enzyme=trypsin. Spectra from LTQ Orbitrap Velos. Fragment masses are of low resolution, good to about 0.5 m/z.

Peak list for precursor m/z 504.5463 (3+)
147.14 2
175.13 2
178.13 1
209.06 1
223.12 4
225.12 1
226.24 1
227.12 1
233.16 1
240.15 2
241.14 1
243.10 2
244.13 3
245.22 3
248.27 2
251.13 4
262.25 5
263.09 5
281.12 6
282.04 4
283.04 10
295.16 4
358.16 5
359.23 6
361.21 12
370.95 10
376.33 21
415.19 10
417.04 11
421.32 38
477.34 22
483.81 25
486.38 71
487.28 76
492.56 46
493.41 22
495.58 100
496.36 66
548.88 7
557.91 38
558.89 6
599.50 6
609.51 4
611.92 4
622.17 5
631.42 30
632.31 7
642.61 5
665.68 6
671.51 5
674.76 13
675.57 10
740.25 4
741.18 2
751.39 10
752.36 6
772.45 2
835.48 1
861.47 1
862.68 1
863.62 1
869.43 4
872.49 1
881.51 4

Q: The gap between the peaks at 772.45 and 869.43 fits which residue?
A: For a gap of 96.98, the match is proline (P), with residue mass 97.05.

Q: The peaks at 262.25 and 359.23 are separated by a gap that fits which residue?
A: Between the peaks lies a gap of 96.98, matching proline (P), for which the residue mass is 97.05.

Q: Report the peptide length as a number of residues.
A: Peptide length = 13 residues.

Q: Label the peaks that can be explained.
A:
- 175.13: y1 +R
- 262.25: y2 +S
- 359.23: y3 +P
- 740.25: y6 +PM[Oxidation]H
- 370.95: y6++
- 421.32: y7++ +T
- 557.91: y10++ +GSE
- 631.42: y11++ +M[Oxidation]
- 674.76: y12++ +S
- 251.13: b2 +YS
- 772.45: b7
- 869.43: b8 +P
- 244.13: y2-H2O
- 245.22: y2-NH3
- 223.12: a2
- 741.18: y6 13C

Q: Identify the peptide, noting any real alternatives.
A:
* YSM[Oxidation]GSETPM[Oxidation]HPSR [near certain]

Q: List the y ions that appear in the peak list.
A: y1, y2, y3, y6, y7, y10, y11 and y12.

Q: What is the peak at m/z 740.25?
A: Ion y6 is the peak at m/z 740.25: the last 6 residues (PMHPSR), charge 1+.